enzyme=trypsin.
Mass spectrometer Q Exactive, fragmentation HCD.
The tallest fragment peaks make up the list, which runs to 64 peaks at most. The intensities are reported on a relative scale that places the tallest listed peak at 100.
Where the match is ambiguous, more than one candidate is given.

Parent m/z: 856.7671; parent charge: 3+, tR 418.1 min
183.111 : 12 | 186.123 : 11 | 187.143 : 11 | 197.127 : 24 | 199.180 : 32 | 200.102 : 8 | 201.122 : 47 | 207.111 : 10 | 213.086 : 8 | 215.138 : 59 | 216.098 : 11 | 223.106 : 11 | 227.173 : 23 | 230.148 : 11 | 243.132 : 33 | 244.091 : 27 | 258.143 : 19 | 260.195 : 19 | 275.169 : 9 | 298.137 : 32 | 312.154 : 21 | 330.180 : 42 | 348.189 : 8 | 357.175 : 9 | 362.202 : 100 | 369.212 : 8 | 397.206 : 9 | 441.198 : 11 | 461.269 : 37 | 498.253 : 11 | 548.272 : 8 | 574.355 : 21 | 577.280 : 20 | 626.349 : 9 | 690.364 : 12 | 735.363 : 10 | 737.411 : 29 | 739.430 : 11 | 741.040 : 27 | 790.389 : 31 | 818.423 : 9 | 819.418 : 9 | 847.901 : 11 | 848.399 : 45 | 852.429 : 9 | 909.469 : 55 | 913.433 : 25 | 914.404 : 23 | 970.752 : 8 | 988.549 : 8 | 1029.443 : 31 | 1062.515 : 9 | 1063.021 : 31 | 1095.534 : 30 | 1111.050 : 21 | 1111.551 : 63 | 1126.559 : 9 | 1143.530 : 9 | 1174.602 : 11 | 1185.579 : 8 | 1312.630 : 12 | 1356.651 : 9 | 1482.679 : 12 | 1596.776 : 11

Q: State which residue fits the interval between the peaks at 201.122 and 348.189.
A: The step is 147.067; phenylalanine (F) has residue mass 147.068 and matches it.

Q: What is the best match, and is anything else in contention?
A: ISFPAEVTKLEEEWGDYLVSQK
Confidence in the match: 99%
Not ruled out: none close

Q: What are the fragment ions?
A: 183.111 b2-H2O, 201.122 b2, 258.143 y2-NH3, 275.169 y2, 298.137 internal PAE, 330.180 b3-H2O, 348.189 b3, 362.202 y3, 369.212 y6 2+, 397.206 internal PAEV, 461.269 y4, 498.253 internal PAEVT, 548.272 y9 2+, 574.355 y5, 626.349 internal PAEVTK, 737.411 y6, 852.429 y7, 909.469 y8, 1062.515 y18 2+, 1095.534 y9, 1111.050 y19 2+, 1482.679 y12

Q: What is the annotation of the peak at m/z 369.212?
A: The signal at m/z 369.212 corresponds to y6 2+, namely the last 6 residues (YLVSQK), charge 2+.

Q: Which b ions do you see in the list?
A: b2 and b3.

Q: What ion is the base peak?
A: That's y3 at m/z 362.202, in other words the last 3 residues (SQK), charge 1+.

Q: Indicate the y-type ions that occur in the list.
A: y2, y3, y4, y5, y6, y7, y8, y9, y12, y18 and y19.